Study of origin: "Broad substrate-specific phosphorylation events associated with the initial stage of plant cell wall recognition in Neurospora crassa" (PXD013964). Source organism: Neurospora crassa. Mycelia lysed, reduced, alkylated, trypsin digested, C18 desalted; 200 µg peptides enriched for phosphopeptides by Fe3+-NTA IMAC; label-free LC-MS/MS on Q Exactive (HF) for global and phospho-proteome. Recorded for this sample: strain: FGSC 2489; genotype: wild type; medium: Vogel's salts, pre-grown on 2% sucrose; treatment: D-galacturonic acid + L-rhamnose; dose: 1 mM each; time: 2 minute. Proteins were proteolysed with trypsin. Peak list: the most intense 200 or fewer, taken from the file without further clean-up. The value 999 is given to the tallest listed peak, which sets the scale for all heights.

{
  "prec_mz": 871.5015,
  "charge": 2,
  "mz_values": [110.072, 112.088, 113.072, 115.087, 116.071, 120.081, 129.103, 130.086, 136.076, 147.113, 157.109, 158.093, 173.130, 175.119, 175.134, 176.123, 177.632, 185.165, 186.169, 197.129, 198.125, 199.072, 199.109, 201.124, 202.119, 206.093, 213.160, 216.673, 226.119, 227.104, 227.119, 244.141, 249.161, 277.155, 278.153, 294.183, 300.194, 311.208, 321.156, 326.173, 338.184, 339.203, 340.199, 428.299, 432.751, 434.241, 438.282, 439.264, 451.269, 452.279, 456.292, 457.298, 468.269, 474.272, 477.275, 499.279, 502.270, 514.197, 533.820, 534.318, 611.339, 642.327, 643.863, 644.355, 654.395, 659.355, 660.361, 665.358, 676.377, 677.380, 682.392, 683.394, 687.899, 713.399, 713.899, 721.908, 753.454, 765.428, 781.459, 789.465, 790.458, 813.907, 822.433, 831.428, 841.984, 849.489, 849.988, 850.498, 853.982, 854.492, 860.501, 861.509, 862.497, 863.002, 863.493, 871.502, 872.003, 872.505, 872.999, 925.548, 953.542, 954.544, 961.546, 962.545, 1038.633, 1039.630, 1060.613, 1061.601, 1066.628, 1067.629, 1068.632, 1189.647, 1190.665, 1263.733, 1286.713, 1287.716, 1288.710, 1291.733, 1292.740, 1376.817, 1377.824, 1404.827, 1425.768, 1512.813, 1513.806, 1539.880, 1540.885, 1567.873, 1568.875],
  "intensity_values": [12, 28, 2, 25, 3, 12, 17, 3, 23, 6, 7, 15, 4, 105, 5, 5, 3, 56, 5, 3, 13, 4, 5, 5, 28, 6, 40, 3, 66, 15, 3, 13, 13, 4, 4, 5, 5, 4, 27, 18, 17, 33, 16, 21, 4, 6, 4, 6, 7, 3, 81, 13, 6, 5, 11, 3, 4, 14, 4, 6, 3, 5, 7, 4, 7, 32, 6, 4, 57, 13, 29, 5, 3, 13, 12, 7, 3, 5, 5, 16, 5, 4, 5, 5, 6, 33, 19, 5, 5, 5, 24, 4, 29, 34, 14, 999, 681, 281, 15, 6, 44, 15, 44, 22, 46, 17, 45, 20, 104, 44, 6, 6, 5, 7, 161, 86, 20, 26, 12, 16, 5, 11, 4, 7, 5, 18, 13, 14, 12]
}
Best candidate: VLSRPEVTALPQIYR (prob. 0.99)
Elemental formula: C79H132N22O22
Monoisotopic mass: 1740.9887 Da
Mass error: -0.1 ppm
Explained intensity: 90%
Backbone bonds with an ion: 12 of 14
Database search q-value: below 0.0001
Species: Neurospora crassa
Measured neutral mass: 1740.988 Da
Fragment annotation:
  112.088 R-NH3 immonium
  136.076 Y immonium
  157.109 y(1)-H2O
  158.093 y(1)-NH3
  173.130 int LS-CO
  175.119 y(1)
  176.123 y(1) isotope
  185.165 a(2)
  186.169 a(2) isotope
  198.125 int PQ-CO
  199.109 int PE-CO
  201.124 int LS
  213.160 b(2)
  226.119 int PQ
  227.104 int PE
  244.141 int SR
  249.161 int IY-CO
  277.155 int IY
  300.194 b(3)
  321.156 y(2)-NH3
  326.173 int PEV
  338.184 y(2)
  339.203 int LPQ
  428.299 a(4)
  432.751 b(8)-H2O++
  434.241 y(3)-NH3
  438.282 b(4)-H2O
  439.264 b(4)-NH3
  451.269 y(3)
  456.292 b(4)
  457.298 b(4) isotope
  468.269 b(9)-H2O++
  477.275 b(9)++
  502.270 int PQIY
  533.820 b(10)++
  611.339 int PEVTAL
  643.863 y(11)++
  654.395 a(6)
  659.355 y(5)-NH3
  660.361 y(5)-NH3 isotope
  665.358 b(6)-NH3
  676.377 y(5)
  677.380 y(5) isotope
  682.392 b(6)
  683.394 b(6) isotope
  713.399 y(12)-NH3++
  713.899 y(12)-NH3++ isotope
  721.908 y(12)++
  765.428 y(13)++
  781.459 b(7)
  789.465 y(6)
  860.501 y(7)
  861.509 y(7) isotope
  862.497 prec-H2O++
  863.002 prec-NH3++
  871.502 prec++
  872.003 prec++ isotope
  872.505 prec++ 2nd isotope
  872.999 prec++ 3rd isotope
  925.548 a(9)
  953.542 b(9)
  954.544 b(9) isotope
  961.546 y(8)
  962.545 y(8) isotope
  1038.633 a(10)
  1039.630 a(10) isotope
  1060.613 y(9)
  1066.628 b(10)
  1067.629 b(10) isotope
  1068.632 b(10) 2nd isotope
  1189.647 y(10)
  1286.713 y(11)
  1287.716 y(11) isotope
  1288.710 y(11) 2nd isotope
  1291.733 b(12)
  1292.740 b(12) isotope
  1404.827 b(13)
  1425.768 y(12)-NH3
  1512.813 y(13)-NH3
  1513.806 y(13)-NH3 isotope
  1567.873 b(14)
  1568.875 b(14) isotope